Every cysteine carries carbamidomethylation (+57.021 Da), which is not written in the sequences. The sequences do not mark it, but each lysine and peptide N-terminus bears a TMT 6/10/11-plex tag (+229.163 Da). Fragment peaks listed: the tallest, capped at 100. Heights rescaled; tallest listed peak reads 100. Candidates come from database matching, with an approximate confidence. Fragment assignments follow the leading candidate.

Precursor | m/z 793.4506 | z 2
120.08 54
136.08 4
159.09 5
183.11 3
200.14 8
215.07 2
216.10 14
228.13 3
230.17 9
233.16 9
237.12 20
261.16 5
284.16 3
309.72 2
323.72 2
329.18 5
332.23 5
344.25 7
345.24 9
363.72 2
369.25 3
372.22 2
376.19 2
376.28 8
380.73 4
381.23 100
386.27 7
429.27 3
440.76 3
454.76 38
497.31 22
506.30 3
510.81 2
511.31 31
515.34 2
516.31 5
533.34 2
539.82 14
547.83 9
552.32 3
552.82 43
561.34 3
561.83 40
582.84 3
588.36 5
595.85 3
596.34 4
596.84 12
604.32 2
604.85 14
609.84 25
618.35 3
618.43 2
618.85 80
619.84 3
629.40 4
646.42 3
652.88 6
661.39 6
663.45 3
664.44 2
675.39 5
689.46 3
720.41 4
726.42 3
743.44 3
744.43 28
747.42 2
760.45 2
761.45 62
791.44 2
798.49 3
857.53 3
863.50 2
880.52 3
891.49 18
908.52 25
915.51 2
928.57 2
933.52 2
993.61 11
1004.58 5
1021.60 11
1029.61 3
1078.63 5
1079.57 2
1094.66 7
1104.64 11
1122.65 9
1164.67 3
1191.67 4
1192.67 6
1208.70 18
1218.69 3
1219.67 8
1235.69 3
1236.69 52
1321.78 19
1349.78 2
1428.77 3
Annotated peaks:
120.08,F immonium
200.14,internal-NI-CO
216.10,internal-TN
228.13,internal-NI
230.17,intact tag
233.16,internal-FL-CO
237.12,y2
261.16,internal-FL
329.18,internal-ITN
376.19,internal-FLD
386.27,b1
454.76,b5^2
511.31,b6^2
516.31,b2-NH3
533.34,b2
552.82,b7-H2O^2
561.83,b7^2
609.84,b8-H2O^2
618.43,a3
618.85,b8^2
629.40,b3-NH3
646.42,b3
675.39,b9^2
743.44,b4-H2O
744.43,b4-NH3
761.45,b4
880.52,a5
891.49,b5-NH3
908.52,b5
993.61,a6
1004.58,b6-NH3
1021.60,b6
1094.66,a7
1104.64,b7-H2O
1122.65,b7
1208.70,a8
1218.69,b8-H2O
1219.67,b8-NH3
1236.69,b8
1321.78,a9
1349.78,b9
Candidate: RFLDFITNIFA
ID confidence: 99%
Other candidates: none
Calculated mass: 1584.8867 Da | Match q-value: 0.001

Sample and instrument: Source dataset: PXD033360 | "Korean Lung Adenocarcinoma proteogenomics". The sample under study is from Homo sapiens. Sample conditions: material: lung tissue; clinical group: never-smoker lung adenocarcinoma without EGFR or ALK alteration; extract: tryptic peptides, high-pH reversed-phase fraction, global proteome; fraction: 14. Digestion enzyme: trypsin. The instrument in this experiment was Q Exactive; ions were fragmented by HCD.